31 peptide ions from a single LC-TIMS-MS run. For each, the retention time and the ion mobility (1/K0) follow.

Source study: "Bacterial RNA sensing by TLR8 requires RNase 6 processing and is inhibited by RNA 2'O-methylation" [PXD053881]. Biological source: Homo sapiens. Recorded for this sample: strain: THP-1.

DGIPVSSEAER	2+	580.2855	22.5	0.880
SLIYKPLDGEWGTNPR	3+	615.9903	59.4	0.844
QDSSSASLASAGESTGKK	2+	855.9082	9.3	1.102
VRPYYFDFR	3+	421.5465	52.0	0.727
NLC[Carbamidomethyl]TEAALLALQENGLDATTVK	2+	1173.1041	84.7	1.282
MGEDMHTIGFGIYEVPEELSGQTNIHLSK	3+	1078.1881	83.0	1.062
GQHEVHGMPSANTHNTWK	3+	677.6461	12.9	0.887
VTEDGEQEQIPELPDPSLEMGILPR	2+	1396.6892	86.8	1.363
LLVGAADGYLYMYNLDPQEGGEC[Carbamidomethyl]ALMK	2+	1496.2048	87.5	1.459
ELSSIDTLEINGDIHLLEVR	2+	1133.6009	84.0	1.391
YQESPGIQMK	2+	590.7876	23.1	0.900
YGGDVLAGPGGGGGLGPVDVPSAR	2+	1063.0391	69.0	1.176
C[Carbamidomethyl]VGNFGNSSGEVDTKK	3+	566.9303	14.7	0.881
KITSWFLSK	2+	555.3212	49.4	0.875
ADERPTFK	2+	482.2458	8.0	0.763
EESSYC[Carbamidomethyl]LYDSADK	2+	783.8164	32.2	1.009
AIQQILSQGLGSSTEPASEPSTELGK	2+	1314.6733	71.9	1.345
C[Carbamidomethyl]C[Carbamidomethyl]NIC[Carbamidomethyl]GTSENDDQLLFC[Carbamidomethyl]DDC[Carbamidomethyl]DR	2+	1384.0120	62.7	1.340
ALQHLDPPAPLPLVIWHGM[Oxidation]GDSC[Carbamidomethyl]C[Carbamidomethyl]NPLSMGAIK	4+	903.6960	85.0	0.955
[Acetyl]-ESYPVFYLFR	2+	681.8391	91.9	0.962
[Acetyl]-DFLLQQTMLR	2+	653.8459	85.7	0.958
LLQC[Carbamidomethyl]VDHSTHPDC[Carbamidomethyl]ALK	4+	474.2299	24.5	0.809
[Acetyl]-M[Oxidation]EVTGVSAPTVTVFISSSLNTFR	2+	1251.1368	95.2	1.516
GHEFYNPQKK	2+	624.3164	7.2	0.951
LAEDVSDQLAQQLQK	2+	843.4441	61.1	1.053
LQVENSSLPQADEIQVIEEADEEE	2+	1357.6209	83.2	1.336
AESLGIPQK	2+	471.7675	23.4	0.831
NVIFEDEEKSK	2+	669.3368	19.6	0.944
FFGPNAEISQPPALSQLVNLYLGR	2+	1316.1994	94.5	1.360
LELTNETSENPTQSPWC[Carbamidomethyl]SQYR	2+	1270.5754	62.5	1.261
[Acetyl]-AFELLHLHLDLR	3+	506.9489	85.4	0.808